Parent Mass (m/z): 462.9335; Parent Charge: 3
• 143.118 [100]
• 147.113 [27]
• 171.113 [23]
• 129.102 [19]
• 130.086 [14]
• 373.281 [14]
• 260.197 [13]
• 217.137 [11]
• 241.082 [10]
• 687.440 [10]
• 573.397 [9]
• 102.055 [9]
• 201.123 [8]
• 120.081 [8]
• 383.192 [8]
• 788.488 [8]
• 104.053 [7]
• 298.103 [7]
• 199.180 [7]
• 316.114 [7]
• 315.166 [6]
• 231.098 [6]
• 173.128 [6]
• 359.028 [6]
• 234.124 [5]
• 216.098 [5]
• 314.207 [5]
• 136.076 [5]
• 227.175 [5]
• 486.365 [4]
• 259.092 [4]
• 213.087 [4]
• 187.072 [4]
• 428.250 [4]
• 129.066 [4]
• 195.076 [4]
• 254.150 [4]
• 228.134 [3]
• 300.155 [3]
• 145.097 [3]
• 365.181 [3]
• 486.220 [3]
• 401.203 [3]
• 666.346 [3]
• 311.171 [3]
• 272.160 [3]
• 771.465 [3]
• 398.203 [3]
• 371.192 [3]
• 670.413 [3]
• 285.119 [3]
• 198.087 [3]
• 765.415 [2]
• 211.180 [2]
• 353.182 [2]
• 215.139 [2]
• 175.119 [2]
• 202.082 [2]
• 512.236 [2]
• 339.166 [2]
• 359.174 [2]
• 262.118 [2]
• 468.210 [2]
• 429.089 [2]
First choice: GIEEGITNSILIK - very strong
Modifications: none; Elemental formula: C61H107N15O21; Share of listed intensity explained: 77%; Backbone bonds with an ion: 10 of 12; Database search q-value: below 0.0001; Source protein: Enolase (eno, B6EKL8); Protein positions: 331-343; Measured neutral mass: 1385.779 Da
Assignments: {"immonium E": 102.055, "y1-H2O": 129.102, "y1-NH3": 130.086, "a2": 143.118, "y1": 147.113, "b2": 171.113, "internal SI-CO": 173.128, "internal EG": 187.072, "internal TN-H2O": 198.087, "internal IL-CO": 199.180, "internal SI": 201.123, "internal NS": 202.082, "internal IT": 215.139, "internal TN": 216.098, "internal IL": 227.175, "internal EE-CO": 231.098, "internal EE-H2O": 241.082, "internal EE": 259.092, "y2": 260.197, "a3": 272.160, "internal EEG-H2O": 298.103, "b3": 300.155, "internal SIL": 314.207, "internal NSI": 315.166, "internal EEG": 316.114, "y3": 373.281, "internal EGIT": 401.203, "internal NSIL": 428.250, "b5-H2O": 468.210, "b5": 486.220, "y4": 486.365, "y5": 573.397, "y6-NH3": 670.413, "y6": 687.440, "y7-NH3": 771.465, "y7": 788.488}

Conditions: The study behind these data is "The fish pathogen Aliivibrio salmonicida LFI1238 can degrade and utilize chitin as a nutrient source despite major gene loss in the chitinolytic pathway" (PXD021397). The sample analysed here came from Aliivibrio salmonicida LFI1238. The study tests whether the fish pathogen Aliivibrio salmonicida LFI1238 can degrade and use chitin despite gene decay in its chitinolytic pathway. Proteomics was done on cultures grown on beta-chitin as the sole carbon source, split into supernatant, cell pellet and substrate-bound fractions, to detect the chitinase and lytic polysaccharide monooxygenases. Sample details: strain: LFI1238; medium: minimal medium with 1% beta-chitin as sole carbon source; time: mid-exponential phase. enzyme=trypsin. Fragment spectra were generated by HCD and measured on Q Exactive.